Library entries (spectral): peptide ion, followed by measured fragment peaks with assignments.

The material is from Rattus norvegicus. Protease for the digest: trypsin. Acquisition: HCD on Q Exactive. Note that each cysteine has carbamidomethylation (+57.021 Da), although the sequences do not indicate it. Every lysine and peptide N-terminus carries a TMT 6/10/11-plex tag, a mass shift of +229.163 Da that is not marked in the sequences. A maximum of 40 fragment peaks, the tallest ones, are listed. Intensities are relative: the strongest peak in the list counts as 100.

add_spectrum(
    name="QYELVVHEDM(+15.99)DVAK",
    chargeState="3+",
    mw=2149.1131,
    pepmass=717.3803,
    ms2={110.072: (100, "H immonium"), 175.119: 13, 228.134: 9, 230.170: (30, "intact tag"), 237.134: (7, "int. VH"), 267.108: (8, "int. HE"), 272.171: 63, 330.234: (5, "a1"), 358.228: (12, "b1"), 376.275: (26, "y1"), 422.248: 4, 447.312: (23, "y2"), 473.328: 7, 479.771: 5, 521.291: (6, "b2"), 543.794: 7, 544.295: 9, 546.381: (21, "y3"), 563.289: (6, "y8-CH4SO++"), 563.791: (6, "y8-CH4SO++ isotope"), 595.288: (5, "y8++"), 603.402: 7, 607.366: 9, 614.332: (6, "b8++"), 650.334: (27, "b3"), 661.406: (10, "y4"), 671.843: (5, "b9++"), 672.345: (6, "b9++ isotope"), 696.378: 7, 706.433: 11, 744.443: (9, "y5-CH4SO"), 763.418: (36, "b4"), 771.376: 5, 803.374: 4, 859.471: (12, "y6-CH4SO"), 862.486: (40, "b5"), 865.458: 5, 961.554: (25, "b6"), 962.557: (26, "b6 isotope"), 988.515: (11, "y7-CH4SO")}
)
Confidence: 99%

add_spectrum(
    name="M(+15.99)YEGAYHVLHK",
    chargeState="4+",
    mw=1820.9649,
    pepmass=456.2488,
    ms2={102.055: (29, "E immonium"), 110.071: (68, "H immonium"), 136.076: (100, "Y immonium"), 143.110: 31, 178.229: 64, 209.140: (24, "int. HV-CO"), 224.641: 38, 230.170: (53, "intact tag"), 237.134: (20, "int. HV"), 257.171: (26, "y2++"), 273.134: (11, "int. YH-CO"), 285.212: 23, 301.129: (25, "int. YH"), 303.160: 7, 313.207: 30, 332.208: 9, 350.218: (8, "int. HVL"), 372.167: (8, "int. AYH"), 376.275: (74, "y1"), 377.205: (83, "b1"), 400.197: (11, "int. YHV"), 401.193: 11, 429.187: (22, "int. GAYH"), 431.776: (25, "y5++"), 448.276: 11, 476.270: (24, "b2-CH4SO"), 500.262: 10, 512.225: 7, 512.274: (17, "a2"), 513.335: (77, "y2"), 528.257: 10, 540.220: 12, 540.268: (42, "b2"), 577.336: (14, "y8++"), 605.311: (9, "b3-CH4SO"), 626.417: (86, "y3"), 641.341: 7, 662.333: (18, "b4-CH4SO"), 725.487: (31, "y4"), 726.333: (10, "b4")}
)
Confidence: 99%

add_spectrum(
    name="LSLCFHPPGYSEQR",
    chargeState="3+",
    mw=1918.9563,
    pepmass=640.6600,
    ms2={110.072: (100, "H immonium"), 120.081: (32, "F immonium"), 133.043: (10, "C(cam) immonium"), 136.076: (4, "Y immonium"), 155.081: (7, "int. PG"), 175.119: (13, "y1"), 213.098: 4, 230.170: (19, "intact tag"), 235.119: (4, "int. HP"), 257.139: 5, 284.135: 5, 286.150: (4, "y2-NH3"), 303.177: (22, "y2"), 343.254: (11, "b1"), 400.000: 4, 400.031: 4, 418.698: (28, "y7++"), 430.286: (12, "b2"), 467.225: (22, "y8++"), 480.270: 8, 494.268: (4, "b6++"), 515.374: (5, "a3"), 519.250: (4, "y4"), 543.371: (23, "b3"), 560.396: 4, 612.390: 15, 675.406: (16, "a4"), 682.316: (6, "y5"), 703.400: (53, "b4"), 739.336: (20, "y6"), 759.461: 6, 819.360: (5, "y7-NH3"), 822.474: (20, "a5"), 836.389: (58, "y7"), 850.469: (31, "b5"), 915.429: (5, "y8-H2O"), 916.413: (5, "y8-NH3"), 933.441: (43, "y8"), 959.533: (12, "a6"), 987.527: (9, "b6")}
)
Confidence: 99%